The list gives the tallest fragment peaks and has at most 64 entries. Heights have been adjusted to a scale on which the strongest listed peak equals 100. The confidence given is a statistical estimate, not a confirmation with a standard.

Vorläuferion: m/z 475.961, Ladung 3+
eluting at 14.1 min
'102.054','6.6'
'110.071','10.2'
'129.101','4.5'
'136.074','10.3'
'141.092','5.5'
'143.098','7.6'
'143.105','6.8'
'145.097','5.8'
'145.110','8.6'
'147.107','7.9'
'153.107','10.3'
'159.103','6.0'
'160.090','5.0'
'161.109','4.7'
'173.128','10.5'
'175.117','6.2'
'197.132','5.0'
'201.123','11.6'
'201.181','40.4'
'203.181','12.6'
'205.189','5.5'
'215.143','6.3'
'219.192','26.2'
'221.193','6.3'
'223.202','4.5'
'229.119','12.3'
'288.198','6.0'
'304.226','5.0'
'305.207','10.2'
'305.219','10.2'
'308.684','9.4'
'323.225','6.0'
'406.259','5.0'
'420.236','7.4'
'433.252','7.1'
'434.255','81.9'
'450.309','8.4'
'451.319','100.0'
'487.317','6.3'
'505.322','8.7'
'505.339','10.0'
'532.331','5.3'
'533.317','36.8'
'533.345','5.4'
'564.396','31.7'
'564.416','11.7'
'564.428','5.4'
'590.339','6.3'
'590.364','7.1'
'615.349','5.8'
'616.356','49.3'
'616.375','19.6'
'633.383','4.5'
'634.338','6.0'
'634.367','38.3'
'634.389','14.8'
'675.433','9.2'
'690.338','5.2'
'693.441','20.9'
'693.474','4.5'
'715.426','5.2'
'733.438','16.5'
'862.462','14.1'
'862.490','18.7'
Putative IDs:
* [+304.2054]-EVTVELK[+304.2054]	very high
Modifications: an iTRAQ 8-plex tag on the N-terminus and an iTRAQ 8-plex tag on K7
Formula: C50[13C]14H112N14[15N]2O19
Calculated monoisotopic mass: 1424.8700 Da
Matched intensity: 53%
Bonds covered: 6 of 6
Order not shown by the fragments: none
Fragment ions:
  451.319 y1
  564.396 y2
  693.441 y3
  434.255 b1
  533.317 b2
  634.367 b3
  733.438 b4
  862.490 b5
  675.433 y3-H2O
  616.356 b3-H2O
  715.426 b4-H2O
  406.259 a1
  505.322 a2
  173.128 int VT-CO
  201.123 int VT
  229.119 int VE
  102.054 imm. E

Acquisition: Species of origin: Arachis hypogaea. The sample: run type: fraction series; material: shell; extract: high-pH reversed-phase peptide fraction; itraq channels: mixed treatment conditions. The proteins had been digested by trypsin. MS instrument: TripleTOF 5600.